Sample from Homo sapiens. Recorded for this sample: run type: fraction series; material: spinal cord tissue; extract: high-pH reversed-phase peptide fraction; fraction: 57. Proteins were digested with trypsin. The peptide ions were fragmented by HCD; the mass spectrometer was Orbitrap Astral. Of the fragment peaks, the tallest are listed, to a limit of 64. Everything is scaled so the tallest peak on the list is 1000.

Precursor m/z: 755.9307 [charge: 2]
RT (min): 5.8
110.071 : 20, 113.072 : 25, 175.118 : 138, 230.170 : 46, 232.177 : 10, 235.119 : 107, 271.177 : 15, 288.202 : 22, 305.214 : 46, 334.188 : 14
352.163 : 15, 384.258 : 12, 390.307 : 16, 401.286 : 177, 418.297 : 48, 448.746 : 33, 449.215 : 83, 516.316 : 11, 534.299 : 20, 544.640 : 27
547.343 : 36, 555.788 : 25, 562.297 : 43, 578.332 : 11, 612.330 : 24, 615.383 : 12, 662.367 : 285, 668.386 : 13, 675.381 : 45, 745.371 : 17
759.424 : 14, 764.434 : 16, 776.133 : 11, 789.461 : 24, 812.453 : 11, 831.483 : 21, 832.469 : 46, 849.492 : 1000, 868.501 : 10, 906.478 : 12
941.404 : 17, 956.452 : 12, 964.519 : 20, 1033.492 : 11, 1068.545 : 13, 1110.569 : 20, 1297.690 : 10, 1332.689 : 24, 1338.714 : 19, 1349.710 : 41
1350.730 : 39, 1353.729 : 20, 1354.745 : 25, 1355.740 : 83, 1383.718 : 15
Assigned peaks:
175.118 → y1+ +R
288.202 → y2+ +I
401.286 → y3+ +I
516.316 → y4+ +D
615.383 → y5+ +V
849.492 → y7+ +PH
964.519 → y8+ +D
418.297 → b1+ +(tmtpro)-L
547.343 → b2+ +E
662.367 → b3+ +D
759.424 → b4+ +P
448.746 → b5++ +H
1110.569 → b7+ +VD
555.788 → b7++
612.330 → b8++ +I
271.177 → y2-NH3+
384.258 → y3-NH3+
831.483 → y7-H2O+
832.469 → y7-NH3+
390.307 → a1+
235.119 → internal PH
334.188 → internal PHV
352.163 → internal HVD
449.215 → internal DPHV
562.297 → internal PHVDI
675.381 → internal PHVDII
110.071 → H immonium
305.214 → intact tag
Suggested sequence: (tmtpro)-LEDPHVDIIR
Probability: 99%
Next best: -
Chemical formula: C61[13C]7H112N16[15N]2O20
Calculated monoisotopic mass: 1509.8476 Da
Mass error: -0.5 ppm
Intensity explained: 80%
Bonds covered: 9 of 9
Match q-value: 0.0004
Protein: Transmembrane protein 43 (TMEM43, Q9BTV4)
Protein's organism: Homo sapiens
Order not fixed by the main ion series: none